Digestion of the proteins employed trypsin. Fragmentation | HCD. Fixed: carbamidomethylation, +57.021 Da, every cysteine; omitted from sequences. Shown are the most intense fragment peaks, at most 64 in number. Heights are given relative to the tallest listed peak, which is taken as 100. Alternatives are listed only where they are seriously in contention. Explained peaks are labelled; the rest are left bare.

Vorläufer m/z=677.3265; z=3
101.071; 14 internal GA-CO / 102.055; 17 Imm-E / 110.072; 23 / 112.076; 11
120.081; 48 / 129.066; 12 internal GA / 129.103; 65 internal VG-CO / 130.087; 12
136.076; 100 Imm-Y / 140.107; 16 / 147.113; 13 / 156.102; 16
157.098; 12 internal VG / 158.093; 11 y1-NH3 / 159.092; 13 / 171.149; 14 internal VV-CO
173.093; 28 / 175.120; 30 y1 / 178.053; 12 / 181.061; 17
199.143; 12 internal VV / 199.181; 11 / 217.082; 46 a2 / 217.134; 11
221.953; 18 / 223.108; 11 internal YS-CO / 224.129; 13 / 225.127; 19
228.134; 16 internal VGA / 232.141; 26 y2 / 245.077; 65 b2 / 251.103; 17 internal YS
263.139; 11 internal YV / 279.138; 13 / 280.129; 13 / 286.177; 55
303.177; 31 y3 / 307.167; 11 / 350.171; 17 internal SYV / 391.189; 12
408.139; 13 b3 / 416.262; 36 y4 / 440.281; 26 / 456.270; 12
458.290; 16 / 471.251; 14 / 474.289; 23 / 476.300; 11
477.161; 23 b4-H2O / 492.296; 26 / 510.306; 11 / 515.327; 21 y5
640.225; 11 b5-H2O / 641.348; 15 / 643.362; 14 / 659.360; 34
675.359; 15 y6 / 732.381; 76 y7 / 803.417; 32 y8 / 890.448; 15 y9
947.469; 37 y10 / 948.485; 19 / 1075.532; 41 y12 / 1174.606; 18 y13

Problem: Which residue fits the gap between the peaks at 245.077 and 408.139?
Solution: The interval measures 163.062 and matches tyrosine (Y), residue mass 163.063.

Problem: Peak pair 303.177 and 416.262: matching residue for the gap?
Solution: The gap amounts to 113.085; the matching residue is leucine or isoleucine (L/I) at residue mass 113.084.

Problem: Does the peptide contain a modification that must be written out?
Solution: None to report.

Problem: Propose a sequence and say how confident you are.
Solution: {"DEYSYVVVGAGSAGCVLAGR": 0.99}